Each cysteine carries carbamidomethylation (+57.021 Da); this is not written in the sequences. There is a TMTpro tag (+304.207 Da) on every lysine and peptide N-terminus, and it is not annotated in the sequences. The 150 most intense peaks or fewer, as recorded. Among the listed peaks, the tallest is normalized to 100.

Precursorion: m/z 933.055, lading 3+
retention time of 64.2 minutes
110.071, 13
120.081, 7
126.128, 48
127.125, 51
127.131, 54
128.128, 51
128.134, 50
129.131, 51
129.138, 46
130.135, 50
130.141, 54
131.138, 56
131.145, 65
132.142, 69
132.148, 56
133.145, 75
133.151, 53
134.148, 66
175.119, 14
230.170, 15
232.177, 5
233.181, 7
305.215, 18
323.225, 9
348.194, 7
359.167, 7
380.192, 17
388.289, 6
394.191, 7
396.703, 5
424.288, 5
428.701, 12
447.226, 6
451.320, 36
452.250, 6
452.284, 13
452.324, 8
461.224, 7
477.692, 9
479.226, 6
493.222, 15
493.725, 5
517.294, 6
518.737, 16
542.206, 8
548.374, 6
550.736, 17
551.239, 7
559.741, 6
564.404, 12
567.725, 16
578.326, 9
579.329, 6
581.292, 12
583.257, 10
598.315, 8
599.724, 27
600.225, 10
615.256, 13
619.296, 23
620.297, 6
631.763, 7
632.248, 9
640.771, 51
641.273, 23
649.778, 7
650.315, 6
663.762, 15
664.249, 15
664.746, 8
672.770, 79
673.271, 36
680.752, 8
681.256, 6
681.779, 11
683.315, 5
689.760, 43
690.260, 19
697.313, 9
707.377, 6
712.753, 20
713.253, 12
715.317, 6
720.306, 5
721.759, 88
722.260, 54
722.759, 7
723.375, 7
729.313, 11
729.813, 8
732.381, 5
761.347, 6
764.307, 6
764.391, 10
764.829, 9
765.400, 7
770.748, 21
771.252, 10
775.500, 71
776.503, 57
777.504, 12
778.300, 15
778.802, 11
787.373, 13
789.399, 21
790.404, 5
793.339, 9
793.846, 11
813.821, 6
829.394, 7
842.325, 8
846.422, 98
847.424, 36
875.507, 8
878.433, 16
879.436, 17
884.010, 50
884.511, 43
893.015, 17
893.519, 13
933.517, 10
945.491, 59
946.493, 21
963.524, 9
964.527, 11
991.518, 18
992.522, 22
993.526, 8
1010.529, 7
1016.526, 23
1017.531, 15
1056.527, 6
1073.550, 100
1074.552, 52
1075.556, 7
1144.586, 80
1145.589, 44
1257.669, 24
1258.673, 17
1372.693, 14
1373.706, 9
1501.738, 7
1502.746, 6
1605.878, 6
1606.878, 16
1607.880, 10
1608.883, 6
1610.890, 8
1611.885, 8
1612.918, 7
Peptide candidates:
#1 M[Oxidation]ES[Phospho]HS[Phospho]EDEDLAGAVGGLGWNSR, 0.99
Formula: C103[13C]7H172N30[15N]2O47P2S | Calculated mass: 2796.1424 Da | Backbone bonds with an ion: 14 of 21 | Protein: Protein HEXIM2 (HEXIM2, Q96MH2) | Position in protein: 49-70 | Species: Homo sapiens | Residues the ladder does not order: S3-D7, G18-S21
Interpreted peaks: 110.071 (immonium H), 126.128 (reporter ion), 127.125 (reporter ion), 127.131 (reporter ion), 128.128 (reporter ion), 128.134 (reporter ion), 129.131 (reporter ion), 129.138 (reporter ion), 130.135 (reporter ion), 130.141 (reporter ion), 131.138 (reporter ion), 131.145 (reporter ion), 132.142 (reporter ion), 132.148 (reporter ion), 133.145 (reporter ion), 133.151 (reporter ion), 134.148 (reporter ion), 175.119 (y1+), 305.215 (whole tag), 359.167 (y3-NH3+), 394.191 (b4-H3PO4++), 452.250 (b1+), 477.692 (b5-H3PO4++), 517.294 (b2-CH4SO+), 542.206 (b6-H3PO4++), 581.292 (b2+), 599.724 (b7-H3PO4++), 600.225 (b7-H3PO4++ iso1), 619.296 (y5+), 620.297 (y5+ iso1), 650.315 (b3-H3PO4+), 664.249 (b8-H3PO4++), 664.746 (b8-H3PO4++ iso1), 721.759 (b9-H3PO4++), 722.260 (b9-H3PO4++ iso1), 722.759 (b9-H3PO4++ iso2), 732.381 (y6+), 770.748 (b9++), 771.252 (b9++ iso1), 778.300 (b10-H3PO4++), 778.802 (b10-H3PO4++ iso1), 787.373 (b4-H3PO4+), 789.399 (y7+), 790.404 (y7+ iso1), 813.821 (b11-H3PO4++), 829.394 (y8-NH3+), 842.325 (b12-H3PO4++), 846.422 (y8+), 847.424 (y8+ iso1), 945.491 (y9+), 946.493 (y9+ iso1), 1016.526 (y10+), 1017.531 (y10+ iso1), 1056.527 (y11-NH3+), 1073.550 (y11+), 1074.552 (y11+ iso1), 1075.556 (y11+ iso2), 1144.586 (y12+), 1145.589 (y12+ iso1), 1257.669 (y13+), 1258.673 (y13+ iso1), 1372.693 (y14+), 1373.706 (y14+ iso1), 1501.738 (y15+), 1502.746 (y15+ iso1)

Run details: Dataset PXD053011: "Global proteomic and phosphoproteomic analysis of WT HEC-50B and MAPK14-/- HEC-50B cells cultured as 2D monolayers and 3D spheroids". The sample material stems from Homo sapiens. Digestion of the proteins employed trypsin. These are HCD spectra acquired on Orbitrap Exploris 480.